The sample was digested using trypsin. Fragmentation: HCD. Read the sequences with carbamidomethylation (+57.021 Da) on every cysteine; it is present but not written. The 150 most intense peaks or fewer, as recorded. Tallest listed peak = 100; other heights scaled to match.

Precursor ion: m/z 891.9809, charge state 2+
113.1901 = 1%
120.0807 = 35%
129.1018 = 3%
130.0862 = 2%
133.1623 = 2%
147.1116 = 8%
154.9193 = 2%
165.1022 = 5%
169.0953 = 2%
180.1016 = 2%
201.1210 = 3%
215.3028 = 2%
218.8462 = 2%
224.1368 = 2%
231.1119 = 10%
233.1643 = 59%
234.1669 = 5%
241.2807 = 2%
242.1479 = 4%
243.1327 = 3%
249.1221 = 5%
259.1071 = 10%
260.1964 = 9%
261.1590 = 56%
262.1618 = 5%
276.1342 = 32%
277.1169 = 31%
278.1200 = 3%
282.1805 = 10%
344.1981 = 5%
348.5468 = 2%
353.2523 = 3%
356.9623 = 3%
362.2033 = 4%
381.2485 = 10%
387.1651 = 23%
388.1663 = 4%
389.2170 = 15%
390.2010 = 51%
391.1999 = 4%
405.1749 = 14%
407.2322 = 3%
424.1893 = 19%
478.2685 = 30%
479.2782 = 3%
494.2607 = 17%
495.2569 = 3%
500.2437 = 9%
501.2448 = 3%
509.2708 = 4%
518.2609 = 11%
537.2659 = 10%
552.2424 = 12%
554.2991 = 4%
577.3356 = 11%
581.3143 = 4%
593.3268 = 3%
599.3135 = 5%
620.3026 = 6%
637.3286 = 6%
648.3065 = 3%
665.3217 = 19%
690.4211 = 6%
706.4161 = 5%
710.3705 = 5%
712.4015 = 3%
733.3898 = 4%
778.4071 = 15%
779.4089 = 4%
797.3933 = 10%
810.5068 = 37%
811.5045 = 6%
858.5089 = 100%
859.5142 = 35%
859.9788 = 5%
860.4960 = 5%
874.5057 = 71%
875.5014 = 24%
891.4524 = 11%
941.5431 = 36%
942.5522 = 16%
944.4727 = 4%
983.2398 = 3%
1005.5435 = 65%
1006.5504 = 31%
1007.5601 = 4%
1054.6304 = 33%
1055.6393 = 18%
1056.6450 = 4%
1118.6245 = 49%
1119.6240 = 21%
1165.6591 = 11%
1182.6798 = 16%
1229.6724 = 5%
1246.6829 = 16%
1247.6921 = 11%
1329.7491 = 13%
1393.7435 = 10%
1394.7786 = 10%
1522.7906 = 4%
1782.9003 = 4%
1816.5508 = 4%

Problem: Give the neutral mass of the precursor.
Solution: 1781.947 Da, where the mass equals 2 times (m/z − 1.00728).

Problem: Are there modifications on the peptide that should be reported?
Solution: Reportable modification: yes; oxidation on M13.

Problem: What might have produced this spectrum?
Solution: IFEFQLMPALVSM[Oxidation]LK
How sure: very likely, 85%
Lower-ranked matches: IFEFQLM[Oxidation]PALVSMLK [long shot, 15%]
These differ only in where the modification sits.

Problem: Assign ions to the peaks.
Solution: 147.1116 [y1] | 260.1964 [y2] | 407.2322 [y3] | 494.2607 [y4] | 593.3268 [y5] | 706.4161 [y6] | 874.5057 [y8] | 1005.5435 [y9] | 1118.6245 [y10] | 1246.6829 [y11] | 1393.7435 [y12] | 1522.7906 [y13] | 261.1590 [b2] | 390.2010 [b3] | 537.2659 [b4] | 665.3217 [b5] | 778.4071 [b6] | 129.1018 [y1-18] | 130.0862 [y1-17] | 389.2170 [y3-18] | 810.5068 [y8-64] | 941.5431 [y9-64] | 1054.6304 [y10-64] | 1182.6798 [y11-64] | 1229.6724 [y11-17] | 1329.7491 [y12-64] | 648.3065 [b5-17] | 233.1643 [a2] | 362.2033 [a3] | 509.2708 [a4] | 637.3286 [a5] | 859.9788 [precursor-64^2] | 169.0953 [PA internal] | 242.1479 [QL internal] | 249.1221 [FE-28 internal] | 259.1071 [FE-18 internal] | 276.1342 [FQ internal] | 277.1169 [FE internal] | 282.1805 [PAL internal] | 381.2485 [PALV internal] | 387.1651 [EFQ-18 internal] | 405.1749 [EFQ internal] | 518.2609 [EFQL internal] | 552.2424 [FEFQ internal] | 120.0807 [imm. F] | 234.1669 [a2 iso1] | 262.1618 [b2 iso1] | 278.1200 [FE internal iso1] | 388.1663 [EFQ-18 internal iso1] | 779.4089 [b6 iso1] | 811.5045 [y8-64 iso1] | 875.5014 [y8 iso1] | 942.5522 [y9-64 iso1] | 1006.5504 [y9 iso1] | 1007.5601 [y9 iso2] | 1055.6393 [y10-64 iso1] | 1056.6450 [y10-64 iso2] | 1119.6240 [y10 iso1] | 1247.6921 [y11 iso1]